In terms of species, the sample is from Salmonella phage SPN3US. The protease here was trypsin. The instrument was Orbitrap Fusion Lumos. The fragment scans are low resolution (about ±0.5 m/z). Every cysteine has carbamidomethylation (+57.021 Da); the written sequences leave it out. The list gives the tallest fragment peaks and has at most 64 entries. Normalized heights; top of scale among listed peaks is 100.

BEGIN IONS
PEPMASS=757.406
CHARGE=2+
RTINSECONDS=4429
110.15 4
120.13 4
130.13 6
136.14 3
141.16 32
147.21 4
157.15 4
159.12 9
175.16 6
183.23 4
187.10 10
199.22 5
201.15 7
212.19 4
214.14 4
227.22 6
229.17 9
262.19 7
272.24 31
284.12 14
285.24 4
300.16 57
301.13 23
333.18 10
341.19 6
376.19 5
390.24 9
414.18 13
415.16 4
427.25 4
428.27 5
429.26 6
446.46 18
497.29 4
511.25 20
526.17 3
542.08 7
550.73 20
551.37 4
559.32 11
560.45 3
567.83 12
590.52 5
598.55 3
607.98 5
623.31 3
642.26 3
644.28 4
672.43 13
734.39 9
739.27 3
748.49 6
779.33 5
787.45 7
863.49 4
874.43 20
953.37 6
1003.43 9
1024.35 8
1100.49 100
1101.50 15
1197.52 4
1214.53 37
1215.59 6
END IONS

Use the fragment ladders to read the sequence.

The precursor at m/z 757.406 with charge 2+ has a neutral mass of 1512.797 Da.

In the y series, reading runs from the C-terminus and begins at water plus a proton (19.018):
y1 175.16: +156.14 = R
y2 262.19: +87.03 = S
y3 333.18: +70.99 = A
y5 559.32: +226.14 = a gap consistent with E + P, or L/I + L/I
y6 672.43: +113.11 = L/I
y7 787.45: +115.02 = D
y8 874.43: +86.98 = S
y9 1003.43: +129.00 = E
y10 1100.49: +97.06 = P
y11 1214.53: +114.04 = N
How far from the last y ion to MH+? 299.27 = a gap consistent with L/I + W

We read the b series from the N-terminus, starting from a proton (1.007):
b2 300.16: +299.15 = a gap consistent with L/I + W
b3 414.18: +114.02 = N
b4 511.25: +97.07 = P

Partial sequence: [299.15 Da]NPESDL[226.14 Da]ASR. Each L may be isoleucine.

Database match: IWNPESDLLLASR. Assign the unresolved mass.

- IW: calculated 299.163, observed 299.15
- LL: calculated 226.168, observed 226.14
Calculated mass 1512.794 Da; observed 1512.797 Da.

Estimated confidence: 99%
Peak labels: [(1100.49, "y10"), (300.16, "b2"), (1214.53, "y11"), (272.24, "a2"), (874.43, "y8"), (550.73, "y10²⁺"), (511.25, "b4"), (1101.50, "y10 isotope"), (414.18, "b3"), (672.43, "y6"), (559.32, "y5"), (333.18, "y3"), (159.12, "imm W"), (1003.43, "y9"), (787.45, "y7"), (262.19, "y2"), (175.16, "y1"), (429.26, "y4-NH3"), (748.49, "prec-H2O²⁺"), (1215.59, "y11 isotope"), (607.98, "y11²⁺"), (428.27, "y4-H2O"), (1197.52, "y11-NH3"), (415.16, "b3 isotope"), (157.15, "y1-H2O"), (623.31, "b5-NH3"), (560.45, "y5 isotope")]